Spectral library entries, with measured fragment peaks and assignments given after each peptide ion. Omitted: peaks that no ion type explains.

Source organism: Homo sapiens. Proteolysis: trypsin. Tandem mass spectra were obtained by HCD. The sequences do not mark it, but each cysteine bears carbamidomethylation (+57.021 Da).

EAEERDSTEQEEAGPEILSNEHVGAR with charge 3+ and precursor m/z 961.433
175.1189  32 "y1"
227.1025  24 "int PE"
258.1091  12 "int EQ"
284.1240  22 "int GPE"
303.1778  38 "y3"
340.1867  12 "int PEI"
402.2470  19 "y4"
435.2165  13 "y8²⁺"
491.7561  14 "y9²⁺"
539.3046  29 "y5"
661.3493  64 "y12²⁺"
668.3483  14 "y6"
689.8573  50 "y13²⁺"
717.2800  18 "b12²⁺"
725.3771  23 "y14²⁺"
782.3879  25 "y7"
869.4222  100 "y8"
894.3561  16 "b16²⁺"
918.3815  16 "b8"
955.4421  35 "precursor-H2O³⁺"
982.5056  95 "y9"
1029.4093  15 "b9-H2O"
1047.4218  32 "b9"
1095.6005  21 "y10"
1175.4836  22 "b10"
1224.6302  12 "y11"
1290.5626  11 "b23²⁺"
1321.6859  51 "y12"
1378.7101  50 "y13"
1433.5674  40 "b12"
1449.7462  25 "y14"
1504.6075  60 "b13"
1561.6193  56 "b14"
Confidence in the match: 0.90